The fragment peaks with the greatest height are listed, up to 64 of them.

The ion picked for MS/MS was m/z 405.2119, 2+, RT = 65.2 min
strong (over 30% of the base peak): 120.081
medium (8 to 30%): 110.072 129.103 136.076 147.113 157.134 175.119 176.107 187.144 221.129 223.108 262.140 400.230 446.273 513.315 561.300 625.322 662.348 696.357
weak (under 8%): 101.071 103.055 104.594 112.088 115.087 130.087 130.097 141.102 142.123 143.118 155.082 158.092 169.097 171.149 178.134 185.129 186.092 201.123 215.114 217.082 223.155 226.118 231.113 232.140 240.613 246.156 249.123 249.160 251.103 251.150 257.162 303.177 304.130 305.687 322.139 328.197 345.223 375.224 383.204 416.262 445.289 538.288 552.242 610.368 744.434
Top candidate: FTDTLGR
Estimated confidence: confident
Not ruled out: none found
Modified residues: none
Error: +1.6 ppm
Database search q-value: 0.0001
Source protein: Glutamine synthetase (glnA, A0ABR4RK06)
Location: 23-29
Protein's organism: Bordetella bronchiseptica
Observed mass: 808.409 Da
Residues the ladder does not order: none
Peaks accounted for:
  175.119 y1
  232.140 y2
  345.223 y3
  446.273 y4
  561.300 y5
  662.348 y6
  249.123 b2
  158.092 y1-NH3
  215.114 y2-NH3
  328.197 y3-NH3
  231.113 b2-H2O
  221.129 a2
  217.082 int TD
  112.088 immonium R-NH3
  120.081 immonium F

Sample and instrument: The analysed material came from Bordetella bronchiseptica. Experimental condition: material: cells; medium: Stainer-Scholte medium. For digestion, trypsin was used. The measurements were made on Q Exactive.